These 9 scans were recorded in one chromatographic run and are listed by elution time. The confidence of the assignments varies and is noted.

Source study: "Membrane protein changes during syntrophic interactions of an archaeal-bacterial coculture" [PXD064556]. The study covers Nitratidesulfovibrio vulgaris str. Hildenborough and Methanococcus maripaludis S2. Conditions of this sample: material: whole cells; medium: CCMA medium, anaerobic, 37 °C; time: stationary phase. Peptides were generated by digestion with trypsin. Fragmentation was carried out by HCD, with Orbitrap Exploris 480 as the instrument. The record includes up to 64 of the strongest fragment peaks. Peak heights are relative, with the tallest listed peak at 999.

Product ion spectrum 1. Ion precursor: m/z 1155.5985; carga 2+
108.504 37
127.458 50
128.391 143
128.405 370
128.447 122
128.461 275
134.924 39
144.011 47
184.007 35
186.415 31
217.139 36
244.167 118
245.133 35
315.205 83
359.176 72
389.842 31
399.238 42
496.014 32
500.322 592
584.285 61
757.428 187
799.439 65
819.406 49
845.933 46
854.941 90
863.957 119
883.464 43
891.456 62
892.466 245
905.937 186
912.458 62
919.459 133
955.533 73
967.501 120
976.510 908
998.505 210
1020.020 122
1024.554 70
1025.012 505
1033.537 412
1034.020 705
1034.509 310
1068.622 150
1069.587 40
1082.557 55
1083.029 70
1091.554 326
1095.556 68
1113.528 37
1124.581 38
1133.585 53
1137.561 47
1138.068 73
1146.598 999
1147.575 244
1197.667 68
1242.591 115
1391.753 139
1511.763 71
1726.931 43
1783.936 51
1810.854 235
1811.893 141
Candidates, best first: {"MINPAGPTHGHEIRPSDGKAPK": 0.99}
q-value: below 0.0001; Species: Methanococcus maripaludis; Neutral mass: 2309.182 Da
Peak assignments: 244.167 [y2] | 315.205 [y3] | 500.322 [y5] | 799.439 [y8] | 955.533 [y9] | 1068.622 [y10] | 1197.667 [y11] | 1391.753 [y13] | 1726.931 [y16] | 863.957 [y16 2+] | 1783.936 [y17] | 892.466 [y17 2+] | 976.510 [y19 2+] | 1033.537 [y20 2+] | 245.133 [b2] | 359.176 [b3] | 584.285 [b6] | 919.459 [b9] | 1113.528 [b11] | 1242.591 [b12] | 1511.763 [b14] | 1810.854 [b17] | 905.937 [b17 2+] | 998.505 [b19 2+] | 1034.020 [b20 2+] | 1082.557 [b21 2+] | 854.941 [y16-H2O 2+] | 883.464 [y17-H2O 2+] | 967.501 [y19-H2O 2+] | 1025.012 [b20-H2O 2+] | 217.139 [a2] | 891.456 [a9] | 1146.598 [precursor-H2O 2+] | 399.238 [int EIR]

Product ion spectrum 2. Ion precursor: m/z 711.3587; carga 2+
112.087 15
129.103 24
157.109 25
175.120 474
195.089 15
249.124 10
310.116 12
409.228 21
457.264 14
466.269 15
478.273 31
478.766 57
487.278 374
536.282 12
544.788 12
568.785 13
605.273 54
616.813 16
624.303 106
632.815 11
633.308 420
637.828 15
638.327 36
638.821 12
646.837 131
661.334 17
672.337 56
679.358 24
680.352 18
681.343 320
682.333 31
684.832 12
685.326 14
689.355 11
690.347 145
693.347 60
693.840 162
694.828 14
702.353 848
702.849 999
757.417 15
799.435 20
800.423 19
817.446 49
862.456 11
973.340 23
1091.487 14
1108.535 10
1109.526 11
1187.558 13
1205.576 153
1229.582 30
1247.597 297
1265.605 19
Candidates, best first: {"EFGDRPQGGFRR": 0.99}
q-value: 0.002; Species: Nitratidesulfovibrio vulgaris; Neutral mass: 1420.703 Da
Peak assignments: 175.120 [y1] | 817.446 [y7] | 409.228 [y7 2+] | 487.278 [y8 2+] | 544.788 [y9 2+] | 646.837 [y11 2+] | 605.273 [b5] | 1091.487 [b10] | 1247.597 [b11] | 624.303 [b11 2+] | 157.109 [y1-H2O] | 800.423 [y7-NH3] | 478.766 [y8-NH3 2+] | 536.282 [y9-NH3 2+] | 637.828 [y11-H2O 2+] | 638.327 [y11-NH3 2+] | 1229.582 [b11-H2O] | 249.124 [a2] | 702.353 [precursor-H2O 2+] | 702.849 [precursor-NH3 2+] | 112.087 [immonium R-NH3]

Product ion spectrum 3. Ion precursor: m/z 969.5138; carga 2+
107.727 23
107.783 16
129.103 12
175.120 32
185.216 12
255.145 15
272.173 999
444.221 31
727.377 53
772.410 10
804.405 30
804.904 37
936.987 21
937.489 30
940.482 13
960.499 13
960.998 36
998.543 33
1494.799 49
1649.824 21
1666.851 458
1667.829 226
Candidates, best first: {"NLGAEIVQDGLRIDGDPR": 0.60}
Neutral mass: 1937.013 Da
Peak assignments: 175.120 [y1] | 272.173 [y2] | 444.221 [y4] | 998.543 [y9] | 940.482 [b9] | 1494.799 [b14] | 1666.851 [b16] | 255.145 [y2-NH3] | 1649.824 [b16-NH3] | 960.499 [precursor-H2O 2+] | 960.998 [precursor-NH3 2+]

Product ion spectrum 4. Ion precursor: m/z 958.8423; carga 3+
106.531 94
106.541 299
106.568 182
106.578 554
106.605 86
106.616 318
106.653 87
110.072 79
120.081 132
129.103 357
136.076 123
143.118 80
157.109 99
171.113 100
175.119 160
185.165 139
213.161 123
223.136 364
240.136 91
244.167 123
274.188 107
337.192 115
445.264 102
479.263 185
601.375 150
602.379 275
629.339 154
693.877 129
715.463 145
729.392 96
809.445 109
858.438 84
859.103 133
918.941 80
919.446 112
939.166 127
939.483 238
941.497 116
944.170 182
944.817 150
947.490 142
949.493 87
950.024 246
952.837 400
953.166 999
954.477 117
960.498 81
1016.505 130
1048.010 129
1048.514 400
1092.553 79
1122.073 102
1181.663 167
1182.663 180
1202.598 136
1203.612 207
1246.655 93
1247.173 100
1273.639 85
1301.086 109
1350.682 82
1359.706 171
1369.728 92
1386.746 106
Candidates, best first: {"RPELAGVSSTFGANTPQLFVELDRNR": 0.90}
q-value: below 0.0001; Species: Nitratidesulfovibrio vulgaris; Neutral mass: 2873.505 Da
Peak assignments: 175.119 [y1] | 445.264 [y3] | 223.136 [y3 2+] | 337.192 [y5 2+] | 1386.746 [y11] | 693.877 [y11 2+] | 1246.655 [y23 2+] | 1359.706 [y25 2+] | 1202.598 [b12] | 1273.639 [b13] | 1350.682 [b25 2+] | 157.109 [y1-H2O] | 1369.728 [y11-NH3] | 479.263 [b4-NH3] | 240.136 [b4-NH3 2+] | 1092.553 [b21-H2O 2+] | 952.837 [precursor-H2O 3+] | 953.166 [precursor-NH3 3+] | 120.081 [immonium F]

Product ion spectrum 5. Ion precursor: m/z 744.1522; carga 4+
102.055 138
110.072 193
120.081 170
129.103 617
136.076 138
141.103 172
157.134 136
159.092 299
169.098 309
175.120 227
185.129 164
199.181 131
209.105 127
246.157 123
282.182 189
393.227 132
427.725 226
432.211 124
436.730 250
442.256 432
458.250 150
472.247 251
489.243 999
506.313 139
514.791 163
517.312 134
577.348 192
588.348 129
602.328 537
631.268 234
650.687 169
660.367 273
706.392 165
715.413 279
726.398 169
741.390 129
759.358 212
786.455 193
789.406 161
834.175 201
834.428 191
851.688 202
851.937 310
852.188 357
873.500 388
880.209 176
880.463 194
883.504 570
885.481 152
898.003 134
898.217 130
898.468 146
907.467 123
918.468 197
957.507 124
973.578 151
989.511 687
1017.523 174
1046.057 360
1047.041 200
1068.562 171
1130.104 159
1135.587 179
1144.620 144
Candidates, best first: {"HALALAEGGSTVVLVHSYGDIPALIGGEAR": 0.99}
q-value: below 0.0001; Species: Nitratidesulfovibrio vulgaris; Neutral mass: 2972.580 Da
Peak assignments: 175.120 [y1] | 246.157 [y2] | 489.243 [y5] | 602.328 [y6] | 715.413 [y7] | 786.455 [y8] | 883.504 [y9] | 442.256 [y9 2+] | 209.105 [b2] | 393.227 [b4] | 506.313 [b5] | 577.348 [b6] | 706.392 [b7] | 907.467 [b10] | 660.367 [b14 2+] | 989.511 [b20 2+] | 1046.057 [b21 2+] | 1130.104 [b23 2+] | 141.103 [int PA-CO] | 157.134 [int AL-CO] | 169.098 [int PA] | 185.129 [int AL] | 282.182 [int IPA] | 102.055 [immonium E] | 110.072 [immonium H] | 136.076 [immonium Y]

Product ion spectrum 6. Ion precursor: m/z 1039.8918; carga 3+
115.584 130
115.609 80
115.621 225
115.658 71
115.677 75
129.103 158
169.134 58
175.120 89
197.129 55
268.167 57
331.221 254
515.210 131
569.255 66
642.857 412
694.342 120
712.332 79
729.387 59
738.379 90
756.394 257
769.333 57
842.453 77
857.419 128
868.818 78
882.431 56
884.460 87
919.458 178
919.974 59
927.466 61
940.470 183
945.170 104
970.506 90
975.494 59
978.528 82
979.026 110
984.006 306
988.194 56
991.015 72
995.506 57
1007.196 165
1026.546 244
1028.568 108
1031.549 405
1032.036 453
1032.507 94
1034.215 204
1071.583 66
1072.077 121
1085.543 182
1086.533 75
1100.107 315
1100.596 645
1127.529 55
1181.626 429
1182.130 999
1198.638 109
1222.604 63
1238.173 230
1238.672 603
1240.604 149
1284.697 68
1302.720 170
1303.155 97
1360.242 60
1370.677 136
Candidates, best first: {"VGENDKLYGSVTTAIIGDGLAAQGIEVDRR": 0.90}
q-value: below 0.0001; Species: Nitratidesulfovibrio vulgaris; Neutral mass: 3116.654 Da
Peak assignments: 175.120 [y1] | 331.221 [y2] | 1284.697 [y12] | 642.857 [y12 2+] | 978.528 [y19 2+] | 1071.583 [y21 2+] | 1100.107 [y22 2+] | 1181.626 [y23 2+] | 1238.173 [y24 2+] | 515.210 [b5] | 756.394 [b7] | 919.458 [b8] | 1026.546 [y9-NH3] | 738.379 [b7-H2O] | 129.103 [a2] | 1034.215 [precursor-NH3 3+] | 979.026 [y19 2+ 13C] | 1072.077 [y21 2+ 13C] | 1182.130 [y23 2+ 13C] | 1238.672 [y24 2+ 13C]
Likely interfering peptide: EYQKYPFGGGIPVANQGDIDIYAEYGVR [z=3] - 712.332 [b5] | 857.419 [y7] | 970.506 [y8] | 1240.604 [b11]

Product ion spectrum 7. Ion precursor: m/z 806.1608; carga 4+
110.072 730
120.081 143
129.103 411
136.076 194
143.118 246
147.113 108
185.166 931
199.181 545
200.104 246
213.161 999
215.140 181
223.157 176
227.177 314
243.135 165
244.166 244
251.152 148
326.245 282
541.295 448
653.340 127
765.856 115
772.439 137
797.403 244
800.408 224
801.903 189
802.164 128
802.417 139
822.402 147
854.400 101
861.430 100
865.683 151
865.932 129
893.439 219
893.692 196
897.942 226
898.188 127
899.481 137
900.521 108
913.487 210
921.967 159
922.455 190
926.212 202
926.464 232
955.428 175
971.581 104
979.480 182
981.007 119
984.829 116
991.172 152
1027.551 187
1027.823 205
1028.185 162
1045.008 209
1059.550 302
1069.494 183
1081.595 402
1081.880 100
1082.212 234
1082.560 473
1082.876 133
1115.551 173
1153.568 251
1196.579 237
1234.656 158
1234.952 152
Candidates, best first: {"HIDTDRFMVTYGDGVSDIDIAKLVEFHK": 0.90}
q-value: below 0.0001; Species: Nitratidesulfovibrio vulgaris; Neutral mass: 3220.614 Da
Peak assignments: 147.113 [y1] | 772.439 [y6] | 900.521 [y7] | 971.581 [y8] | 921.967 [y17 2+] | 991.172 [y26 3+] | 251.152 [b2] | 1115.551 [b9] | 854.400 [b15 2+] | 955.428 [b17 2+] | 1069.494 [b19 2+] | 129.103 [y1-H2O] | 913.487 [y17-NH3 2+] | 223.157 [a2] | 801.903 [precursor-NH3 4+] | 110.072 [immonium H] | 120.081 [immonium F] | 136.076 [immonium Y]

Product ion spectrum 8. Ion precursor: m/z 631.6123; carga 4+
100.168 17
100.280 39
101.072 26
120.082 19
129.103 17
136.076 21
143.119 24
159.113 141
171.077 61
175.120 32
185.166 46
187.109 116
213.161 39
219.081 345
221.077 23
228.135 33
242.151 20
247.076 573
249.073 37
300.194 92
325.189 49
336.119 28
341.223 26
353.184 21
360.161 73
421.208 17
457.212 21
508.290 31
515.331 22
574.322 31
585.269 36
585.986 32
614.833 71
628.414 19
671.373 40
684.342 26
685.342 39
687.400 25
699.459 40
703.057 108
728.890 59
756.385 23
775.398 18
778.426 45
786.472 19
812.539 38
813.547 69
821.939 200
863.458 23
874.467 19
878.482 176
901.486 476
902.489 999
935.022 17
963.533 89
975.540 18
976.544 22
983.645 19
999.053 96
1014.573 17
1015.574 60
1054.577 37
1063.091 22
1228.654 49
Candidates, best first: {"SVLVQAGILSVDLPKEVEDEVKR": 0.99}
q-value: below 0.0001; Species: Nitratidesulfovibrio vulgaris; Neutral mass: 2522.420 Da
Peak assignments: 175.120 [y1] | 775.398 [y6] | 874.467 [y7] | 1228.654 [y10] | 614.833 [y10 2+] | 671.373 [y11 2+] | 728.890 [y12 2+] | 778.426 [y13 2+] | 821.939 [y14 2+] | 878.482 [y15 2+] | 585.986 [y15 3+] | 935.022 [y16 2+] | 963.533 [y17 2+] | 999.053 [y18 2+] | 1063.091 [y19 2+] | 187.109 [b2] | 300.194 [b3] | 1054.577 [y19-NH3 2+] | 159.113 [a2] | 242.151 [int AGI] | 101.072 [immonium Q]
Likely interfering peptide: YDGIIALGAVIR [z=2] - 336.119 [b3] | 515.331 [y5] | 628.414 [y6] | 699.459 [y7] | 812.539 [y8]

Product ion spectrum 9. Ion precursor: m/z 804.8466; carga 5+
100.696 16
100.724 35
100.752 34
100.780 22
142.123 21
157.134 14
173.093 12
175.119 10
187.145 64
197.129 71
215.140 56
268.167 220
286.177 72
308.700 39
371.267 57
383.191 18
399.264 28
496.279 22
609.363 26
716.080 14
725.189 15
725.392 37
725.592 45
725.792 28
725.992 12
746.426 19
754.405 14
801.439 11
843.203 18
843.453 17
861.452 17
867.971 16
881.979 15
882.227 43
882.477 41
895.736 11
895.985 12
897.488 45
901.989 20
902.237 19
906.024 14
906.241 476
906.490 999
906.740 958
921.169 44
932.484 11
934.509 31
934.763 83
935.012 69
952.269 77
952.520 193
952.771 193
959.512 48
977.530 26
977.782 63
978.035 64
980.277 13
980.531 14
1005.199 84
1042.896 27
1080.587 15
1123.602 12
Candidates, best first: {"LTALPGVELLHDAPFGNEFAVRLPVSAFEVVDRLTAR": 0.90}
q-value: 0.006; Species: Nitratidesulfovibrio vulgaris; Neutral mass: 4019.197 Da
Peak assignments: 175.119 [y1] | 308.700 [y5 2+] | 716.080 [y19 3+] | 897.488 [y24 3+] | 921.169 [y25 3+] | 959.512 [y26 3+] | 1005.199 [y27 3+] | 1042.896 [y28 3+] | 1080.587 [y29 3+] | 1123.602 [y30 3+] | 215.140 [b2] | 286.177 [b3] | 399.264 [b4] | 906.024 [y16-H2O 2+] | 197.129 [b2-H2O] | 268.167 [b3-H2O] | 187.145 [a2] | 371.267 [a4] | 801.439 [precursor-NH3 5+]